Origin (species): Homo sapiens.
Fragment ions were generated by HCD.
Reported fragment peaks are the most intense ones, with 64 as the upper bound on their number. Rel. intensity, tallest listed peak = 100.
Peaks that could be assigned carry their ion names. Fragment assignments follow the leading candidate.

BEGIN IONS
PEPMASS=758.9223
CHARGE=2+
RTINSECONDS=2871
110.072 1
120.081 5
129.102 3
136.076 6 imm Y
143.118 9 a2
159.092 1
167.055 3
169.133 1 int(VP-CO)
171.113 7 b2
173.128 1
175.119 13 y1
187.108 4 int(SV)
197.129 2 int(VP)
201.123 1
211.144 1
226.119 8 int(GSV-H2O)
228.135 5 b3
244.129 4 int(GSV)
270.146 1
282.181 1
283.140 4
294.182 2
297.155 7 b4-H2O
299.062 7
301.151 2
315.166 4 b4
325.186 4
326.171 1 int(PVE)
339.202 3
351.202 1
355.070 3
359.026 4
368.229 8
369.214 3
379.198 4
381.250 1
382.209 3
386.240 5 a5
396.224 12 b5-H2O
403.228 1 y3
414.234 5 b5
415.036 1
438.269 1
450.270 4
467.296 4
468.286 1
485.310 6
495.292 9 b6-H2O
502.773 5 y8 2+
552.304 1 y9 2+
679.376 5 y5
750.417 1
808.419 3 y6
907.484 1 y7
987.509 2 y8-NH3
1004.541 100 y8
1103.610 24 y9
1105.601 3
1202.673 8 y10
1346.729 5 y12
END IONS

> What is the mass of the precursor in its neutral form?
Result 1515.830 Da; calc: (m/z − 1.00728) × 2.

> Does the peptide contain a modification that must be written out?
None.

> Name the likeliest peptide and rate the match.
GLGSVVPVEYLLDR, probability 99%

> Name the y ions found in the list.
y1, y3, y5, y6, y7, y8, y9, y10 and y12.